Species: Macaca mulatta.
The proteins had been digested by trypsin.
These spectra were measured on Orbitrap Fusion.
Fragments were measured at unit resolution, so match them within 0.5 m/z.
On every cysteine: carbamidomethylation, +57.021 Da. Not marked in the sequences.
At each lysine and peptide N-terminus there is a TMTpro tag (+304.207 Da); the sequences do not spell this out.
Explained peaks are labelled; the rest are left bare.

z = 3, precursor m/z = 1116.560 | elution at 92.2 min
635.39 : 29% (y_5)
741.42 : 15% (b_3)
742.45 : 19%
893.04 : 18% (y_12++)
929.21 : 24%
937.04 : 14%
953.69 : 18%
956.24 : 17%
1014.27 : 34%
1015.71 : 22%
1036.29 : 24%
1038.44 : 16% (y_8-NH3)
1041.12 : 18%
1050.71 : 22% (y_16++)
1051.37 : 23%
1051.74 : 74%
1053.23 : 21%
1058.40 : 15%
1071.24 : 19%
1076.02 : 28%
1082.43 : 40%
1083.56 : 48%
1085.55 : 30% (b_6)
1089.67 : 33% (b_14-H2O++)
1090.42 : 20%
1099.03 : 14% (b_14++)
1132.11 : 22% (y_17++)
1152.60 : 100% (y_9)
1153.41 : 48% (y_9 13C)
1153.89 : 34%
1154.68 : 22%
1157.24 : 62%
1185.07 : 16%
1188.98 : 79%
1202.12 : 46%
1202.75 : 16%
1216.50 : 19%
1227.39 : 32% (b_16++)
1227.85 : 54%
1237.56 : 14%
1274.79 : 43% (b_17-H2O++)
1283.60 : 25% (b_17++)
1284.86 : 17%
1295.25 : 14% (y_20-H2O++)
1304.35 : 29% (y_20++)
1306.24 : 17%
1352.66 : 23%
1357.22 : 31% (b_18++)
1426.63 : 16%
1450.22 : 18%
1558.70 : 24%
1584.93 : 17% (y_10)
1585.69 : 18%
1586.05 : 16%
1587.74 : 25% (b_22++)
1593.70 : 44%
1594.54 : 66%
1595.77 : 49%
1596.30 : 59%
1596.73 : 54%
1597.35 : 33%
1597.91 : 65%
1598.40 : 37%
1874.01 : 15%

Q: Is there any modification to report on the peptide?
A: No.

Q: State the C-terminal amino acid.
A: R, arginine.

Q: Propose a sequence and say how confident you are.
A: FCETNEYGGNSLSKPCIFPSIYR (0.99)

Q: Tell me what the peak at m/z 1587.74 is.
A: m/z 1587.74 corresponds to b_22++, i.e. the first 22 residues (FCETNEYGGNSLSKPCIFPSIY), charge 2+.

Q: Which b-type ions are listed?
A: b3, b6, b14, b16, b17, b18 and b22.

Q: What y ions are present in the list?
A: y5, y9, y10, y12, y16, y17 and y20.